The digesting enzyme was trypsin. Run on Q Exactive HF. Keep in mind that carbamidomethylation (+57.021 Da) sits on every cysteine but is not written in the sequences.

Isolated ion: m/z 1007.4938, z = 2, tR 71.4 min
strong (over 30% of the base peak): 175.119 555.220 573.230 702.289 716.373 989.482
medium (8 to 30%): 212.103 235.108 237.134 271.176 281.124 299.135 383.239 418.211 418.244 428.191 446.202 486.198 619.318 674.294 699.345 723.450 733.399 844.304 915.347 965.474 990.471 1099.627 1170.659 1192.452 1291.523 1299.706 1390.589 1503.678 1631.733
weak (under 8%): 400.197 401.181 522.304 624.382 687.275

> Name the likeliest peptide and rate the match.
{"DFGEEHEAYNVVLQHVK": "90%"}

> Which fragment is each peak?
mz,ion
844.304,b7
1291.523,b11
915.347,b8
1299.706,y11
1099.627,y9
1170.659,y10
383.239,y3
1390.589,b12
1631.733,b14
1192.452,b10
235.108,a2
723.450,y6
1503.678,b13
624.382,y5

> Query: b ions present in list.
b7, b8, b10, b11, b12, b13 and b14.

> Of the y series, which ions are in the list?
y3, y5, y6, y9, y10 and y11.